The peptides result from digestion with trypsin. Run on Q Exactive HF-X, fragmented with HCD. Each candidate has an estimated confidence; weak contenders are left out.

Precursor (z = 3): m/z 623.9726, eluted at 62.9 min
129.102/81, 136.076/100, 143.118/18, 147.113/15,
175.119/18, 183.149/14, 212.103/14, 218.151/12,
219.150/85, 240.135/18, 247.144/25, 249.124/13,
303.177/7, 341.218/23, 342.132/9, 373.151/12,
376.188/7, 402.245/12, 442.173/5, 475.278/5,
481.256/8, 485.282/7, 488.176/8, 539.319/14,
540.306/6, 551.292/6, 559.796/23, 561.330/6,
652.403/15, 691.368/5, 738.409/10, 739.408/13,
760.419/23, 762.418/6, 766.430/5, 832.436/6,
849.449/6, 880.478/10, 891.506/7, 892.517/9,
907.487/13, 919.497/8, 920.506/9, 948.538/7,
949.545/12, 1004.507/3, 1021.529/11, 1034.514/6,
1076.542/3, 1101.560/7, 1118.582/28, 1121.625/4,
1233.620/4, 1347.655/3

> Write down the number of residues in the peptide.
16 residues.

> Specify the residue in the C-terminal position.
K, lysine.

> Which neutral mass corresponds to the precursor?
1868.896 Da, calculated as (m/z − 1.00728) × 3.

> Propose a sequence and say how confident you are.
  FVEFNDPNFGDELKAK (99%)

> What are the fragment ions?
y1-18	129.102
y1	147.113
y2	218.151
a2	219.150
b2	247.144
b3	376.188
y10(2+)	559.796
y7	760.419
y8	907.487
y9-17	1004.507
y9	1021.529
y10-17	1101.560
y10	1118.582
y11	1233.620
y12	1347.655

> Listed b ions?
b2 and b3.